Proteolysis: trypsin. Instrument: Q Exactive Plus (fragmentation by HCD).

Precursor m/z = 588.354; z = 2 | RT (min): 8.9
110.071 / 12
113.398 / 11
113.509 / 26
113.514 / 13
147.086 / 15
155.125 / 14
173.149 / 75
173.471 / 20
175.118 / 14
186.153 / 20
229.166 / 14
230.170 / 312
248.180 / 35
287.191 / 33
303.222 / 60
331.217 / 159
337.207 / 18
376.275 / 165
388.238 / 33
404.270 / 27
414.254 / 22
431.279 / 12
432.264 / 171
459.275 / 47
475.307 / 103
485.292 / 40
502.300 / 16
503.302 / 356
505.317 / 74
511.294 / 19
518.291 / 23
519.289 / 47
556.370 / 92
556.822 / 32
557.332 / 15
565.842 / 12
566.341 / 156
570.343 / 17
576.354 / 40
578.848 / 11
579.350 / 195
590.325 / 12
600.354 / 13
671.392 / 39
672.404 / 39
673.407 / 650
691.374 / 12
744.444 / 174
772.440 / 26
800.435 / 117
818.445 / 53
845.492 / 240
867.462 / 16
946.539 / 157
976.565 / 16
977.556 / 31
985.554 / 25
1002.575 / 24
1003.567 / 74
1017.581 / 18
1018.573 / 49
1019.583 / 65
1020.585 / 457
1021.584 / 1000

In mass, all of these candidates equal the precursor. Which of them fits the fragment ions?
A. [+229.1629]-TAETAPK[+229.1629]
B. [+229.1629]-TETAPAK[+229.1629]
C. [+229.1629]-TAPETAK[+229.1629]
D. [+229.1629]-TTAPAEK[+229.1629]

Candidate D. Match counts for b and y ions: 4 for A, 4 for B, 4 for C and 13 for D.

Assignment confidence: 0.99
Annotation: intact tag = 230.17, a1 = 303.22, b1 = 331.22, y4++ = 337.21, y1 = 376.28, a2 = 404.27, b2-H2O = 414.25, b2 = 432.26, a3 = 475.31, b3-H2O = 485.29, b3 = 503.30, y2 = 505.32, y3 = 576.35, p-H2O++ = 579.35, b4 = 600.35, b5 = 671.39, y4 = 673.41, y5 = 744.44, a6 = 772.44, b6 = 800.44, y6 = 845.49